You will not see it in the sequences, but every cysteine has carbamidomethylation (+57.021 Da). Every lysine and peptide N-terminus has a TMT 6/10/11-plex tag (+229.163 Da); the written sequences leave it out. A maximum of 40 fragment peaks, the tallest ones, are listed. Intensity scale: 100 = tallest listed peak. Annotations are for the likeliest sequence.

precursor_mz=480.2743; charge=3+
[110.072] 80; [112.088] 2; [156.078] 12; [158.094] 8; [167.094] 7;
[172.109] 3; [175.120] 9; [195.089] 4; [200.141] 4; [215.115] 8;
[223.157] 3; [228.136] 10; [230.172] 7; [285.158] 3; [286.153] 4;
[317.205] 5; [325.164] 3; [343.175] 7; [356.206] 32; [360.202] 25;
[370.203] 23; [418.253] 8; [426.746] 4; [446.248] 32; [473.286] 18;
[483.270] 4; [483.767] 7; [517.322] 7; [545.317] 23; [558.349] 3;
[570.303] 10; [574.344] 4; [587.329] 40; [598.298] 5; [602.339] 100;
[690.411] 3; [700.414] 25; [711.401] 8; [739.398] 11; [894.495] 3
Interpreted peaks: 110.072 [imm. H]; 112.088 [imm. R-NH3]; 158.094 [y1-NH3]; 167.094 [int(GH-CO)]; 175.120 [y1]; 195.089 [int(GH)]; 200.141 [int(LN-CO)]; 215.115 [y2-NH3]; 228.136 [int(LN)]; 230.172 [whole tag]; 285.158 [int(NIG)]; 286.153 [y3-NH3]; 317.205 [b1]; 343.175 [y4-NH3]; 360.202 [y4]; 370.203 [b5++]; 418.253 [a2]; 426.746 [b6++]; 446.248 [b2]; 473.286 [y5]; 483.767 [b7++]; 517.322 [a3]; 545.317 [b3]; 570.303 [y6-NH3]; 574.344 [a4]; 587.329 [y6]; 602.339 [b4]; 700.414 [y7]; 711.401 [a5]; 739.398 [b5]; 894.495 [y9]
Peptide call: SEVGHLNIGAGR
Posterior probability: 0.99
Other contenders: n/a
Mods: only the fixed ones | Monoisotopic mass: 1437.7891 Da | Matched intensity: 88% | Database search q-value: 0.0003 | Protein match: 2,3-bisphosphoglycerate-independent phosphoglycerate mutase (gpmI, B8FXW0) | Location: 60-71 | Observed mass: 1437.801 Da | Termini: one end was not made by the enzyme

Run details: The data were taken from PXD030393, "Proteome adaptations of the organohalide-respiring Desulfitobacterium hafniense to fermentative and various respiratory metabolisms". Taxon: Desulfitobacterium hafniense DCB-2. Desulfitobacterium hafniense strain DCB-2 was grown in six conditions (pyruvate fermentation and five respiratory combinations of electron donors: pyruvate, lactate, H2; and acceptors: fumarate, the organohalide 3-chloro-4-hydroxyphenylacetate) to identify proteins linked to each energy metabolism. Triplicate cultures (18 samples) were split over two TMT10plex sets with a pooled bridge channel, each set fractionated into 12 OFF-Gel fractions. Recorded for this sample: strain: DCB-2; material: cells; extract: OFF-Gel peptide fraction; fraction: 10. Proteolysis was carried out with trypsin. The mass spectrometer used was Orbitrap Fusion Lumos, with HCD as the fragmentation method.